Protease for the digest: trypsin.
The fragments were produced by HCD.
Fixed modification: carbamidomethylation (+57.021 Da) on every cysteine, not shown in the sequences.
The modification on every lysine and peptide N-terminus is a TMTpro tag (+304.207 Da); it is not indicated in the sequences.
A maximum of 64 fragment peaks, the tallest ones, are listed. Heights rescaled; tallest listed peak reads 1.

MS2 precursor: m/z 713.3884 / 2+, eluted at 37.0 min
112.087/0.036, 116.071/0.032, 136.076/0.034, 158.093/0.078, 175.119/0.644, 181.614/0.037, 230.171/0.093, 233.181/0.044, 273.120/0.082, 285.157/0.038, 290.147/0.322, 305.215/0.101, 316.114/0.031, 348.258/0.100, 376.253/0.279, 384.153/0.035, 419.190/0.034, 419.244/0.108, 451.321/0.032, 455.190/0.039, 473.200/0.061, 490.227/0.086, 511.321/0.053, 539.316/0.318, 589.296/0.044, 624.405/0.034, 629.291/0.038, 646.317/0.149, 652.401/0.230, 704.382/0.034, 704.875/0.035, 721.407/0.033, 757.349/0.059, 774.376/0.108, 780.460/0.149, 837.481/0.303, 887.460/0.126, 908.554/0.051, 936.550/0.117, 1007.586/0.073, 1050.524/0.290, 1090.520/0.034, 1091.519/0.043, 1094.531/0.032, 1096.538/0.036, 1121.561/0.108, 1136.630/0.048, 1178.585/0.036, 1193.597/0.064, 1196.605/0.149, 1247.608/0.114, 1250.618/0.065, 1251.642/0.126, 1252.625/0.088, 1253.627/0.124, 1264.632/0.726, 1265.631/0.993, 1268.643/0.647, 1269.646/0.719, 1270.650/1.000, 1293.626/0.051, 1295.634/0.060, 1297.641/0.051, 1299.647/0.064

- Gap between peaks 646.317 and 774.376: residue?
  Observed difference: 128.059. Matching residue: glutamine (Q). Residue mass: 128.059.

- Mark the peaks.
  175.12: y1
290.15: y2
539.32: b2
837.48: b5
1050.52: y9
376.25: b1
652.40: b3
646.32: y6
780.46: b4
887.46: y8
936.55: b6
774.38: y7
305.22: cleaved tag
348.26: a1
490.23: y4
273.12: y2-NH3
158.09: y1-NH3
1007.59: b7
473.20: y4-NH3
757.35: y7-NH3
511.32: a2
908.55: a6
1136.63: b8
589.30: y5
285.16: int(QGV)
629.29: y6-NH3
112.09: imm. R-NH3
704.88: precursor-NH3++
136.08: imm. Y
624.41: a3
419.19: y3
704.38: precursor-H2O++
316.11: int(AED)

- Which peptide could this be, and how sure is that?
  AYLQGVAEDR
Certainty: 0.99

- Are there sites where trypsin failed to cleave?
  No.

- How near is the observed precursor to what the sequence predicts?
  The calculated m/z comes out at 713.3865, for an error of +2.7 ppm.